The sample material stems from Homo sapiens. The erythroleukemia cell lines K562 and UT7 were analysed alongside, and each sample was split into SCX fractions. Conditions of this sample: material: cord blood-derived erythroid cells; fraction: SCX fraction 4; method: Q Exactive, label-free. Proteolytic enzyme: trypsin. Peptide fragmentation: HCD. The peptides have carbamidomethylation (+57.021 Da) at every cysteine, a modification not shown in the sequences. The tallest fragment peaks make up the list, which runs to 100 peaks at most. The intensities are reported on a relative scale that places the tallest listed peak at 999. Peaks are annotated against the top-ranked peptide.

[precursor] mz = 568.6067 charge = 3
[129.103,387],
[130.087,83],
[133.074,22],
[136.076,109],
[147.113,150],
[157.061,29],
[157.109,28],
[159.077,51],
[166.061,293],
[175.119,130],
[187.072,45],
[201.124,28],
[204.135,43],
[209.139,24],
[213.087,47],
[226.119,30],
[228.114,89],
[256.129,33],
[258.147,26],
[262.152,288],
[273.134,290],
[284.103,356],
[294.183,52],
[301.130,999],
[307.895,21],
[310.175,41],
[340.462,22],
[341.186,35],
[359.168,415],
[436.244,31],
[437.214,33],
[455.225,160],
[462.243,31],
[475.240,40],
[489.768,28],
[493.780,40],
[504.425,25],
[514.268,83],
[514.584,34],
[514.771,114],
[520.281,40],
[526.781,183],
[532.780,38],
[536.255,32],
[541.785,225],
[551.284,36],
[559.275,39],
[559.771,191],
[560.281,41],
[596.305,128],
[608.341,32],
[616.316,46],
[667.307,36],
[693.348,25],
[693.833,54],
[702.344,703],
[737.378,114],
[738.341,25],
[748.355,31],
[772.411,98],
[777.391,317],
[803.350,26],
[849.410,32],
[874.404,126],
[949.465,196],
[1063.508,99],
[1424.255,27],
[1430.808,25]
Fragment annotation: {"147.11": "y1", "294.18": "y2", "608.34": "y5", "737.38": "y6", "949.47": "y8", "475.24": "y8^2+", "1063.51": "y9", "596.31": "y10^2+", "702.34": "y12^2+", "301.13": "b2", "129.10": "y1-H2O", "130.09": "y1-NH3", "693.83": "y12-NH3^2+", "273.13": "a2", "455.23": "internal-PDKN", "667.31": "internal-PDKNPN(deam)", "136.08": "Imm-Y"}
Top hit: YHPDKNPN(deam)EGEKFK, probability 55% or YHPDKNPDEGEKFK, probability 45%
Measured neutral mass: 1702.798 Da